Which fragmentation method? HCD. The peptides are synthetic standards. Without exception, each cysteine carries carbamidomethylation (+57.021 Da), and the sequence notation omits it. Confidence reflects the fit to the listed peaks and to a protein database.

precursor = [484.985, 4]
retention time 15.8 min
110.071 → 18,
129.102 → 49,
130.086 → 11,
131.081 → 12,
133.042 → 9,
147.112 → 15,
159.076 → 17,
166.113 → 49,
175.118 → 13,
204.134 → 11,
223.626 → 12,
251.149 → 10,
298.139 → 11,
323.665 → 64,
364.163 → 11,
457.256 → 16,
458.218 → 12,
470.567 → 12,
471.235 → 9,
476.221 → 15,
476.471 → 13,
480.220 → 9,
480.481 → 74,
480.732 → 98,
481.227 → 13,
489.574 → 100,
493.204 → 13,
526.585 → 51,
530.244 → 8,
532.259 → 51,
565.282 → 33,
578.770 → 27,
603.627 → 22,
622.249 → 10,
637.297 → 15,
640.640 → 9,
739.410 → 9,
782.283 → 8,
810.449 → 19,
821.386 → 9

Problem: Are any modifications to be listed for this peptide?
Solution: The answer is no.

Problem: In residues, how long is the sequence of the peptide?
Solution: It has 18 residues.

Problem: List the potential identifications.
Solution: QDVQGPRPGSPGDAEDRR
ID confidence: confident

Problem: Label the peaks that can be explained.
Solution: y2^2+ = 166.113, y1 = 175.118, y3^2+ = 223.626, y5^2+ = 323.665, y8^2+ = 458.218, y13^3+ = 470.567, prec-H2O^4+ = 480.481, prec-NH3^4+ = 480.732, y14^3+ = 489.574, y10^2+ = 530.244, y15^3+ = 532.259, y16^3+ = 565.282, y11^2+ = 578.770, y17^3+ = 603.627, b13-H2O^2+ = 637.297

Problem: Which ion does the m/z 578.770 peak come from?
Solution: The ion y11^2+ gives the peak at m/z 578.770; it corresponds to the last 11 residues (PGSPGDAEDRR), charge 2+.